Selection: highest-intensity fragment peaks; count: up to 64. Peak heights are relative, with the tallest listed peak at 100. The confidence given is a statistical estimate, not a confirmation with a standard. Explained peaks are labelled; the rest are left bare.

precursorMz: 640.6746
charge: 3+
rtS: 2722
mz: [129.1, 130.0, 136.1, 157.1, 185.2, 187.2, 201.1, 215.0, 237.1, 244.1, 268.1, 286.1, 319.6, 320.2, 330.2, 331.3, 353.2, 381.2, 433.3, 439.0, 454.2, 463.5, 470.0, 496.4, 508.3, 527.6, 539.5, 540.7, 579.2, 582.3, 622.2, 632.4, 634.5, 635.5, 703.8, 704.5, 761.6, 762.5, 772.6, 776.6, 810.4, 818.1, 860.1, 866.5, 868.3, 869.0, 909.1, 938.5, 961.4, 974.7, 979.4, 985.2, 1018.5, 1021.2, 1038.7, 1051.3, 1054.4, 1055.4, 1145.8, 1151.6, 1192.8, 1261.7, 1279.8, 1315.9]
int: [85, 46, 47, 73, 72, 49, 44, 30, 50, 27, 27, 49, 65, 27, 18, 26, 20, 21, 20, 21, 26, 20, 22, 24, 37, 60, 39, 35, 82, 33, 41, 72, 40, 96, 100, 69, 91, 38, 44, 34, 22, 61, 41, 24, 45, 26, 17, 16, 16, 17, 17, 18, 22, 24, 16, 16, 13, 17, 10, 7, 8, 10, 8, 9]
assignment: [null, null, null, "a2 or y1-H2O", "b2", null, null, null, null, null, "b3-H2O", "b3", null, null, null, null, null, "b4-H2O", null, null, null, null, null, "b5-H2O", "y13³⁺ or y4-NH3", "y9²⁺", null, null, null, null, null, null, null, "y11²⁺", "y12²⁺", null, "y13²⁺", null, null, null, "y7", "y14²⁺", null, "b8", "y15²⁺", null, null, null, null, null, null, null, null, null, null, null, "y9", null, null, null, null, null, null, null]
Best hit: ALTIDHSQPFGDLPRPR
Posterior probability: 99%
Elemental formula: C85H134N26O25; Precursor mass error: +0.3 ppm; Intensity explained: 35%; Bond coverage: 7 of 16; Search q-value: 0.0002; Observed mass: 1919.002 Da

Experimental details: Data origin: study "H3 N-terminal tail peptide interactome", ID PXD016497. The specimen is from Xenopus laevis. Conditions of this sample: material: egg extract; extract: biotinylated H3.3 N-terminal tail peptide pull-down, streptavidin beads. Proteins were subjected to digestion with trypsin. Run on Orbitrap Fusion, fragmented with HCD. Expect fragment mass errors of up to 0.5 m/z.